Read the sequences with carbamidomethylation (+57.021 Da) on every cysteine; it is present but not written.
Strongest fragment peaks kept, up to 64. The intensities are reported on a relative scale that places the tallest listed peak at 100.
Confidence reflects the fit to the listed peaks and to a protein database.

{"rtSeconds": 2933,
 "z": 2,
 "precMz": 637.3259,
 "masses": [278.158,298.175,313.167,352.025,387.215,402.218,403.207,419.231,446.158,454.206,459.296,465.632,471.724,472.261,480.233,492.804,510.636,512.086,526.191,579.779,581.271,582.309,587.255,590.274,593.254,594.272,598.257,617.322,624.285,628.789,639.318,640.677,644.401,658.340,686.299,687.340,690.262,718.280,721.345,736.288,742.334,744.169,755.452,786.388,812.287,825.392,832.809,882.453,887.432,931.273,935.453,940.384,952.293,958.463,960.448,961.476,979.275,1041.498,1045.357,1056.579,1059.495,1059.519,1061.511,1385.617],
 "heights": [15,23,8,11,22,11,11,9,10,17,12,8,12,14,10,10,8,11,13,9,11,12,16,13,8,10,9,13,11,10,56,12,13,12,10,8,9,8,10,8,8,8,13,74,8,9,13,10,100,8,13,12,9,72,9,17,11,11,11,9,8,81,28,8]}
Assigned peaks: 419.23 y3 +PFR | 639.32 y5 +GY | 786.39 y6 +F | 887.43 y7 +T | 958.46 y8 +A | 1059.52 y9 +T | 387.22 b4 | 1041.50 y9-H2O | 298.18 b3-H2O | 617.32 b6-H2O
Top candidate: TITATFGYPFR
Posterior probability: 0.99
Formula: C61H88N14O16
Precursor error: -10.2 ppm
Intensity explained: 44%
Bonds covered: 6 of 10
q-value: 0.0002
Neutral mass: 1272.637 Da

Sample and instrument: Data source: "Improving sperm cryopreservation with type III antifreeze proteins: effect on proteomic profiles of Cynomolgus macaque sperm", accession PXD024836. Sample details: organism: Macaca fascicularis; material: sperm. The peptides come from proteins digested with trypsin. Spectra from timsTOF Pro.